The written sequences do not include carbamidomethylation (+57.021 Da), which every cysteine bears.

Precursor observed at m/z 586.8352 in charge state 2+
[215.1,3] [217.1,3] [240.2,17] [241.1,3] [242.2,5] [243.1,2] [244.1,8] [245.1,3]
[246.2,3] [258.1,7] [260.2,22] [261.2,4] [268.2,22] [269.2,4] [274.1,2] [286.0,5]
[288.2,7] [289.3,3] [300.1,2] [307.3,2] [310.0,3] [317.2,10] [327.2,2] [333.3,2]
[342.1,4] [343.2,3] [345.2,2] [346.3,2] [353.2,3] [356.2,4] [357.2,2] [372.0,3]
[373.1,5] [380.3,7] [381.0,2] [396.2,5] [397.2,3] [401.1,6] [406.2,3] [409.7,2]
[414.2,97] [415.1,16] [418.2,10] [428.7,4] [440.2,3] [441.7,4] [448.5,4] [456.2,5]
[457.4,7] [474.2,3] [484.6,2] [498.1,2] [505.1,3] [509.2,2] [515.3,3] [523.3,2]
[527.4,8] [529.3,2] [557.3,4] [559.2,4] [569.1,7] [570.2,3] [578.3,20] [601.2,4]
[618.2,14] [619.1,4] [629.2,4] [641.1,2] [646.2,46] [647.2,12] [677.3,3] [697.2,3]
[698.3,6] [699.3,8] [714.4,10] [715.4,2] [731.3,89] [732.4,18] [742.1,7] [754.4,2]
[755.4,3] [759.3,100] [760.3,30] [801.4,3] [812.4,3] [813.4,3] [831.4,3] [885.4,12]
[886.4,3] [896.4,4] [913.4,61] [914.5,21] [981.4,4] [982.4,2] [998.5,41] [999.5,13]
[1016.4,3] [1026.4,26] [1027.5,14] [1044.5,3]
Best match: RGFGPMLPGIK (prob. 0.99)
Modifications: none
Monoisotopic mass: 1171.6536 Da
Share of listed intensity explained: 53%
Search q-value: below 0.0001
Protein: Ornithine aminotransferase (rocD, P38021)
Position in protein: 162-172
Protein's organism: Bacillus subtilis
Order not fixed by the main ion series: G2-F3
Peak identities:
260.2: y2
317.2: y3
414.2: y4
527.4: y5
755.4: y7
812.4: y8
1016.4: y10
418.2: b4
515.3: b5
646.2: b6
759.3: b7
913.4: b9
1026.4: b10
242.2: y2-H2O
401.1: b4-NH3
629.2: b6-NH3
896.4: b9-NH3
618.2: a6
885.4: a9
415.1: y4 isotope
647.2: b6 isotope
760.3: b7 isotope
914.5: b9 isotope
1027.5: b10 isotope

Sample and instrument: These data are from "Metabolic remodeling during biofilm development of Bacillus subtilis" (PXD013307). The sample under study is from Bacillus subtilis subsp. subtilis NCIB 3610 = ATCC 6051 = DSM 10. Digestion of the proteins employed trypsin. Fragmented using HCD. Low-resolution MS/MS; allow 0.5 m/z on fragment masses.